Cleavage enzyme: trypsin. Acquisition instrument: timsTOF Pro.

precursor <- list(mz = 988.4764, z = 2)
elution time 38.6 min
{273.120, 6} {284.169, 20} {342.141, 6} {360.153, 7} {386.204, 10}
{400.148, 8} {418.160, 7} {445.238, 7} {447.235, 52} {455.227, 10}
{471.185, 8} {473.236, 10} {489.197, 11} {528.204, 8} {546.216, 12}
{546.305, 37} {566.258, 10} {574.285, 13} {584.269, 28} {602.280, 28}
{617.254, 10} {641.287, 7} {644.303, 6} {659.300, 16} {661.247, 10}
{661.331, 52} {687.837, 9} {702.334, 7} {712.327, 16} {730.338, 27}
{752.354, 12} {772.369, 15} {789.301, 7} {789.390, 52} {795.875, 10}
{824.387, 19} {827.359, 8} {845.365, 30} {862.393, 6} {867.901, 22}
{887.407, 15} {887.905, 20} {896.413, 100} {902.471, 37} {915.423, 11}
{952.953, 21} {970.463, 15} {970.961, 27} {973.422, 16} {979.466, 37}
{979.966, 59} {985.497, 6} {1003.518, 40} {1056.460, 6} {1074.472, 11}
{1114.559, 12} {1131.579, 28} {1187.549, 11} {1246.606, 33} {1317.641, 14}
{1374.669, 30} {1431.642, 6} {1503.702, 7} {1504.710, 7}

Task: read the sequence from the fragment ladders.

Precursor: m/z 988.4764; charge: 2+; neutral mass: 1974.938 Da.

Starting from water plus a proton (19.018), the y series reads from the C-terminus:
y2 284.169: +265.151 = a gap that fits H + K (order open)
y3 447.235: +163.066 = Y
y4 546.305: +99.070 = V
y5 661.331: +115.026 = D
y6 789.390: +128.059 = Q
y7 902.471: +113.081 = L/I
y8 1003.518: +101.047 = T
y9 1131.579: +128.061 = Q
y10 1246.606: +115.027 = D
y11 1317.641: +71.035 = A
y12 1374.669: +57.028 = G
y13 1503.702: +129.033 = E
Delta (MH+ - last y): 472.24 = an unassigned stretch

b series, N-terminal end first, starting from the mass of a proton (1.007):
b(n) 386.204: +385.197 = an unassigned stretch
b(n) 473.236: +87.032 = S
b(n) 602.280: +129.044 = E
b(n) 659.300: +57.020 = G
b(n) 730.338: +71.038 = A
b(n) 845.365: +115.027 = D
b(n) 973.422: +128.057 = Q
b(n) 1074.472: +101.050 = T
b(n) 1187.549: +113.077 = L/I

That gives (385.197 Da)SEGADQTLQDVY(265.151 Da); these steps do not settle the rest. Mass does not tell L from I, so L stands for either.

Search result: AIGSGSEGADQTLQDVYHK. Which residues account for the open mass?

385.197: AIGSG, 385.196 by calculation
265.151: HK, 265.154 by calculation
Calculated mass 1974.928 Da; observed 1974.938 Da.

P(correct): 99%
Assignments: 284.169 is y2; 386.204 is b5; 445.238 is a6; 447.235 is y3; 455.227 is b6-H2O; 473.236 is b6; 546.305 is y4; 574.285 is a7; 584.269 is b7-H2O; 602.280 is b7; 641.287 is b8-H2O; 644.303 is y5-NH3; 659.300 is b8; 661.331 is y5; 687.837 is y12++; 712.327 is b9-H2O; 730.338 is b9; 752.354 is y13++; 772.369 is y6-NH3; 789.390 is y6; 795.875 is y14++; 824.387 is y15++; 827.359 is b10-H2O; 845.365 is b10; 867.901 is y16++; 887.407 is y17-H2O++; 887.905 is y17-NH3++; 896.413 is y17++; 902.471 is y7; 915.423 is b18++; 952.953 is y18++; 973.422 is b11; 979.466 is p-H2O++; 979.966 is p-NH3++; 1003.518 is y8; 1056.460 is b12-H2O; 1074.472 is b12; 1114.559 is y9-NH3; 1131.579 is y9; 1187.549 is b13; 1246.606 is y10; 1317.641 is y11; 1374.669 is y12; 1503.702 is y13; 1504.710 is y13 isotope